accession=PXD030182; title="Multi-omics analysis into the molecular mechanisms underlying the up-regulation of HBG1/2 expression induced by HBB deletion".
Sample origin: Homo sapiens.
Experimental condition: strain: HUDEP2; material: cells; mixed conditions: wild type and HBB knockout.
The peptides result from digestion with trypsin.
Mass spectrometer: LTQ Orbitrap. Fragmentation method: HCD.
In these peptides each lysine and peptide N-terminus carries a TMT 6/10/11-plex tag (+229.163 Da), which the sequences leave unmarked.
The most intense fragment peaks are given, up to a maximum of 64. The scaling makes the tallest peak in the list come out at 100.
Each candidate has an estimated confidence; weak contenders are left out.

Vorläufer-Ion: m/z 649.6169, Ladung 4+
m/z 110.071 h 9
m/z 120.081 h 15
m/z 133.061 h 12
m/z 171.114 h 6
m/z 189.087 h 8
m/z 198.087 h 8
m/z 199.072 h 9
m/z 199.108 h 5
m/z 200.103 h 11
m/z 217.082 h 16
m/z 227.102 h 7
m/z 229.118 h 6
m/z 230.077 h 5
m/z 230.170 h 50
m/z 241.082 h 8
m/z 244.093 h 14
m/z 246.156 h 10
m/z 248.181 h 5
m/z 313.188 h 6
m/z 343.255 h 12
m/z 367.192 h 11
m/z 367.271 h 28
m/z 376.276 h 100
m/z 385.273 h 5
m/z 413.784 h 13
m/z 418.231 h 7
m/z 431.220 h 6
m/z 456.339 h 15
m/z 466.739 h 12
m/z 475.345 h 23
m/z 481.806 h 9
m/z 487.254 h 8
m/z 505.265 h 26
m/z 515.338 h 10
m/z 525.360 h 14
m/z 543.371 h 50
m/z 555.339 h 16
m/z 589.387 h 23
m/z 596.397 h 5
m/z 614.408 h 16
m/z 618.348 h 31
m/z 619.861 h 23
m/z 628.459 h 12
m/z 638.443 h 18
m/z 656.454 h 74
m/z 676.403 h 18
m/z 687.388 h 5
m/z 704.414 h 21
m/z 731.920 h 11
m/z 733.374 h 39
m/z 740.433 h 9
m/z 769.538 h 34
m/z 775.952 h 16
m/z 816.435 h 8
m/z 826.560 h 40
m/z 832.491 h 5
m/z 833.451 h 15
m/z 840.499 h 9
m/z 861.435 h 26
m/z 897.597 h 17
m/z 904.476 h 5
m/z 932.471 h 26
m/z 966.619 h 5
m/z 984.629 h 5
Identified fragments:
376.276  y1+ +K
367.271  y2++ +K
481.806  y4++ +ND
555.339  y5++ +F
619.861  y6++ +E
676.403  y7++ +L
740.433  y8++ +Q
775.952  y9++ +A
832.491  y10++ +L
418.231  b2+ +GM
505.265  b3+ +S
618.348  b4+ +I
733.374  b5+ +D
861.435  b6+ +Q
932.471  b7+ +A
731.920  y8-NH3++
487.254  b3-H2O+
904.476  a7+
313.188  int QAL
120.081  F immonium
230.170  cleaved tag
Sequence: GMSIDQALAQLEFNDKK (0.99)
Modified residues: only the fixed ones
Monoisotopic mass: 2594.4347 Da
Protein: Large ribosomal subunit protein uL22m (MRPL22, Q9NWU5)
Protein positions: 90-106
Order not shown by the fragments: G1-M2, N14-D15
Probably co-isolated: LLSILGASEEDNVK [z=3] - b2+ 456.339, y2+ 475.345, b3+ 543.371, y3+ 589.387, b4+ 656.454, y4+ 704.414, b5+ 769.538, b6+ 826.560, y5+ 833.451, b7+ 897.597, b8+ 984.629